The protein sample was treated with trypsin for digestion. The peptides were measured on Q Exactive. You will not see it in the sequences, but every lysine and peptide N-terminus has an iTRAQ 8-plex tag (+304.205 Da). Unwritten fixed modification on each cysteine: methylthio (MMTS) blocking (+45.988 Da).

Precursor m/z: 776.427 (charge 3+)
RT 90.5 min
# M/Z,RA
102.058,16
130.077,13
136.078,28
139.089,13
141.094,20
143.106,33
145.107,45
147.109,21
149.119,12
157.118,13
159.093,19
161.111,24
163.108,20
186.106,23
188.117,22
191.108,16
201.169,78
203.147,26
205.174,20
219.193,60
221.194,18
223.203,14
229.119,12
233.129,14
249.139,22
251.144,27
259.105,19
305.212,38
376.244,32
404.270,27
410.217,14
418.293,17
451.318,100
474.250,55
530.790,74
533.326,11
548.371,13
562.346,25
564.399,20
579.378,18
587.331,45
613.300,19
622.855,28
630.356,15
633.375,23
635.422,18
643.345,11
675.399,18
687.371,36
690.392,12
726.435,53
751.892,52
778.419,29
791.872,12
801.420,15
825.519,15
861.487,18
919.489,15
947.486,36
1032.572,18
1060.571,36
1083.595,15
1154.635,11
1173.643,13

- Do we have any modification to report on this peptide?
  Yes. What should be reported: deamidation on N5.

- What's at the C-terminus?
  Lysine, K.

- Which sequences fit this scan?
  RADGN(deam)GAIIAEEVFQK
Estimated confidence: probable

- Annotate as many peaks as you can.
  451.318 = y1 | 579.378 = y2 | 825.519 = y4 | 1083.595 = y6 | 1154.635 = y7 | 410.217 = b5++ | 947.486 = b7 | 474.250 = b7++ | 1060.571 = b8 | 530.790 = b8++ | 1173.643 = b9 | 587.331 = b9++ | 622.855 = b10++ | 687.371 = b11++ | 751.892 = b12++ | 801.420 = b13++ | 562.346 = y2-NH3 | 630.356 = b3-NH3 | 919.489 = a7 | 1032.572 = a8 | 305.212 = whole tag